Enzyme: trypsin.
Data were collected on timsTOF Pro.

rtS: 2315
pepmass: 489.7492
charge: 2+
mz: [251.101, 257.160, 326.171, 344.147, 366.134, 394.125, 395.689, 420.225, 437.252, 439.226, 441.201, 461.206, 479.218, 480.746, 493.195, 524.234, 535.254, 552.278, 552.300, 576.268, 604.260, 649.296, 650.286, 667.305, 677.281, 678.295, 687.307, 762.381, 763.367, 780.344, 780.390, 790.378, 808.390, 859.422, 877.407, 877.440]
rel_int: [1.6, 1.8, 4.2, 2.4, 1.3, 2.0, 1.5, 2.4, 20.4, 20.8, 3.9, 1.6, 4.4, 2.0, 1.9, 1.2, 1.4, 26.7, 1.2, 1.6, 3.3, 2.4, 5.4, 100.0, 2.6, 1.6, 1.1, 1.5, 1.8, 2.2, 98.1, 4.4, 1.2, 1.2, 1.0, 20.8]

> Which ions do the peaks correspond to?
437.252 [y3+], 552.278 [y4+], 667.305 [y5+], 780.390 [y6+], 877.440 [y7+], 439.226 [y7++], 257.160 [y2-NH3+], 420.225 [y3-NH3+], 535.254 [y4-NH3+], 649.296 [y5-H2O+], 762.381 [y6-H2O+], 763.367 [y6-NH3+], 524.234 [b5-H2O+], 480.746 [precursor-H2O++], 326.171 [int. PLD], 344.147 [int. LDD], 394.125 [int. DDY], 441.201 [int. PLDD], 493.195 [int. DDYV], 604.260 [int. PLDDY]

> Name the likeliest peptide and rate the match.
TPLDDYVR
Certainty: 0.99